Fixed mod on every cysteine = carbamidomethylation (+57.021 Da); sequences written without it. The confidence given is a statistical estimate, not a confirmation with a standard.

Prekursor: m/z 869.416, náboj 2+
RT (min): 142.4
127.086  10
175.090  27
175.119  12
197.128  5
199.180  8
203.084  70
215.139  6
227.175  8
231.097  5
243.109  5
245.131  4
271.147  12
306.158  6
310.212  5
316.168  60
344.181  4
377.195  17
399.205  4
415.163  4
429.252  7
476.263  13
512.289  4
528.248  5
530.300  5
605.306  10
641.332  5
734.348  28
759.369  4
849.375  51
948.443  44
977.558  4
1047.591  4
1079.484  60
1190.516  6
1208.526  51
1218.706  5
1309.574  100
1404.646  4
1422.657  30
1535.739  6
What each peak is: y1+ +R = 175.119, y2+ +M = 306.158, y3+ +A = 377.195, y4+ +V = 476.263, y5+ +E = 605.306, y6+ +E = 734.348, y7+ +D = 849.375, y8+ +V = 948.443, y9+ +M = 1079.484, y10+ +E = 1208.526, y11+ +T = 1309.574, y12+ +L = 1422.657, y13+ +L = 1535.739, b2+ +AM = 203.084, b3+ +L = 316.168, b4+ +L = 429.252, b5+ +T = 530.300, y10-H2O+ = 1190.516, y12-H2O+ = 1404.646, y13-H2O++ = 759.369, b5-H2O+ = 512.289, b6-H2O+ = 641.332, a2+ = 175.090, LT-H2O internal = 197.128, LL-CO internal = 199.180, LT internal = 215.139, LL internal = 227.175, TE internal = 231.097, ML internal = 245.131, LTE internal = 344.181
Call: AMLLTEMVDEEVAMR
Certainty: very high, 99%
Next best: -
Chemical formula: C72H124N18O25S3
Theoretical neutral mass: 1736.8147 Da
Cleavages seen: 13 of 14
Measured neutral mass: 1736.817 Da
Stretches of unproven order: A1-M2

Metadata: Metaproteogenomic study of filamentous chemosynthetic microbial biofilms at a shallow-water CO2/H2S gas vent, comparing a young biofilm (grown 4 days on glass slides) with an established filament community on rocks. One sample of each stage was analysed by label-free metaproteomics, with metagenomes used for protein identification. Sample details: organism: microbial mat metagenome (Epsilon- and Gammaproteobacteria); material: filamentous microbial biofilm; setting: shallow-water marine gas vent, about 3 m depth; extract: total protein, Laemmli buffer and urea, in-gel trypsin digest; method: label-free nanoLC-MS/MS, C18, Q Exactive HF, data-dependent acquisition. Protein digestion was performed with trypsin.